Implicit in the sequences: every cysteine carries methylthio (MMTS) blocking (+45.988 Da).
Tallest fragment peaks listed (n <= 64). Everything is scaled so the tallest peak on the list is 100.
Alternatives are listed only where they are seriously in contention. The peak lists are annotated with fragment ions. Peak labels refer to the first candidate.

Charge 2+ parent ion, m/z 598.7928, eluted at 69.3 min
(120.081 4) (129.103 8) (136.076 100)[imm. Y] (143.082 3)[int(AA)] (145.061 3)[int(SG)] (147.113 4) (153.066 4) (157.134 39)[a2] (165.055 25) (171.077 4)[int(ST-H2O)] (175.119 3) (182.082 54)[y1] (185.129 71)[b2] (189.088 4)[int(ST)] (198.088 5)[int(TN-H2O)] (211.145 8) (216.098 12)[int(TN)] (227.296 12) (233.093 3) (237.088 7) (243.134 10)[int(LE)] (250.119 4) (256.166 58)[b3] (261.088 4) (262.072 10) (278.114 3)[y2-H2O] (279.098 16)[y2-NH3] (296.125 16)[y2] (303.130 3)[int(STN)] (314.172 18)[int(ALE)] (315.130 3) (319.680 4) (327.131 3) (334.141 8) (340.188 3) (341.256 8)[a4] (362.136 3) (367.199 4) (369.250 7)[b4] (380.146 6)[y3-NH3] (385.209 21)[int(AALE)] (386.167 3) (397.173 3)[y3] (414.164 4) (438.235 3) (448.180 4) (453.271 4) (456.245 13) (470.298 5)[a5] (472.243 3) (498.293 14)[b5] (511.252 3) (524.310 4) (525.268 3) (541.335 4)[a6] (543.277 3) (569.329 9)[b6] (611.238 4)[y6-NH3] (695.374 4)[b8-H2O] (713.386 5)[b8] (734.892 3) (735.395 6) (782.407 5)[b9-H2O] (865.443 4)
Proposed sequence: LAALEASGSTNY [almost certain]
Mods: none; Molecular formula: C51H81N13O20; Monoisotopic mass: 1195.5721 Da; Neutral mass: 1195.571 Da; Specificity: one end was not made by the enzyme; Residues the ladder does not order: L1-A2, S7-G8

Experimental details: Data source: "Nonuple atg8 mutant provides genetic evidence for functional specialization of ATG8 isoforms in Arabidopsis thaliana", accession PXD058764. Species of origin: Arabidopsis thaliana. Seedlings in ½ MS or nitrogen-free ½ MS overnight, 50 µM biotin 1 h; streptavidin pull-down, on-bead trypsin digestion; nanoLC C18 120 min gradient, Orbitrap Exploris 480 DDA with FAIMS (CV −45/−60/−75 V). Sample conditions: strain: Col-0; material: seedlings, 7-day-old; extract: streptavidin pull-down of biotinylated proteins, on-bead trypsin digest. Digested with trypsin. The measurements used Orbitrap Exploris 480 as the mass spectrometer and HCD for fragmentation.